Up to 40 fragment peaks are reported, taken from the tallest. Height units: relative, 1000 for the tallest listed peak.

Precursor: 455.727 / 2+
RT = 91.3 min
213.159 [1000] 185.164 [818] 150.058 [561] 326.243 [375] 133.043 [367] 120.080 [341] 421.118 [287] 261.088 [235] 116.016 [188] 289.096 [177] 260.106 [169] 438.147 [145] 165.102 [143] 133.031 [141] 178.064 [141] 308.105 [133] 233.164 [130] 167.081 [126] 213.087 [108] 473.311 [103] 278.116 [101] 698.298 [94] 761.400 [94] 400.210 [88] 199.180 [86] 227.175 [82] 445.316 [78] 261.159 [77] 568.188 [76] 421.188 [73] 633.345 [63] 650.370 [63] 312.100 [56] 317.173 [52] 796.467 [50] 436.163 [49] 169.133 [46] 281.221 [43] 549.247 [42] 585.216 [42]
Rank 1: VLLFC(+57.02)QM (confidence 0.98)
Matched intensity: 82%
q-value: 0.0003
Precursor neutral mass: 909.439 Da
Order taken from the database: V1-L2
Matched peaks: 213.159 b2, 185.164 a2, 150.058 y1, 326.243 b3, 133.043 imm(C(cam)), 120.080 imm(F), 421.118 y3-NH3, 261.088 y2-NH3, 289.096 internal C(+57.02)Q, 260.106 y2-H2O, 438.147 y3, 308.105 internal FC(+57.02), 233.164 internal LF-CO, 473.311 b4, 278.116 y2, 698.298 y5, 761.400 b6, 199.180 internal LL-CO, 227.175 internal LL, 445.316 a4, 261.159 internal LF, 568.188 y4-NH3, 421.188 internal LFC(+57.02), 633.345 b5, 436.163 internal FC(+57.02)Q, 549.247 internal LFC(+57.02)Q, 585.216 y4

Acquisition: Origin (species): Homo sapiens. Protease used: trypsin. Mass spectrometer: Q Exactive. Fragmentation method: HCD.